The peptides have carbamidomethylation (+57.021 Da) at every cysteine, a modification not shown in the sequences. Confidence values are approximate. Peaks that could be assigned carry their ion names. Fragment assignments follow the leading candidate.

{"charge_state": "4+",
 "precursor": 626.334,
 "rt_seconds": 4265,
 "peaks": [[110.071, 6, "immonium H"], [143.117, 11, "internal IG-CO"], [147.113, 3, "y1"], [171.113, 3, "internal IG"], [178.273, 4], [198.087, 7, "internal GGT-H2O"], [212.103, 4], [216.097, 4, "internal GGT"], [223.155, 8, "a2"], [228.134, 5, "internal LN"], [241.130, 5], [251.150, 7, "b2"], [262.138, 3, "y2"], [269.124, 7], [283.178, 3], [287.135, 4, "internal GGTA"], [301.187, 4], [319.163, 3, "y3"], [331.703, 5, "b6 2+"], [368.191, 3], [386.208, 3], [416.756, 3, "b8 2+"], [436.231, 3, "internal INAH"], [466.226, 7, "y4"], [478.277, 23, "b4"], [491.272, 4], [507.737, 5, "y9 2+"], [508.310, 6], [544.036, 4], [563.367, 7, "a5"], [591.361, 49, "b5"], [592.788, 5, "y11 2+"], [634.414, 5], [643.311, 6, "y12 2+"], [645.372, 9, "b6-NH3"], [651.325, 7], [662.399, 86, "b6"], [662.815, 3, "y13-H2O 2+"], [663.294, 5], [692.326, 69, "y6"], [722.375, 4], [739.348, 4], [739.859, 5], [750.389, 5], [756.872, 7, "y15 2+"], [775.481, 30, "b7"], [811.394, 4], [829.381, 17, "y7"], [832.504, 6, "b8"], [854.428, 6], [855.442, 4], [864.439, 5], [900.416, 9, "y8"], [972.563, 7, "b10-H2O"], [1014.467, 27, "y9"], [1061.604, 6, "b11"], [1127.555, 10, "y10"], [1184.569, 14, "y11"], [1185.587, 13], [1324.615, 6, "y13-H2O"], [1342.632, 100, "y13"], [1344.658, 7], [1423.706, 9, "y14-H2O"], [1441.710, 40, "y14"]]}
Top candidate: HILNLAIGGTAVGTGINAHPEFGDK
Estimated probability: 0.99
Calculated mass: 2501.3027 Da | Share of listed intensity explained: 84% | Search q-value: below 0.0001 | Source protein: Fumarate hydratase class II (fumC, P64172) | Stretches of unproven order: H1-I2, L3-N4, G9-T10, P20-E21

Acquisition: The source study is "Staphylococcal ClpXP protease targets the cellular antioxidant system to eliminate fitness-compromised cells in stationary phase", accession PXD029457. The sample is from Staphylococcus aureus. Digestion of the proteins employed trypsin. The mass spectrometer used for acquisition was Orbitrap Fusion Lumos.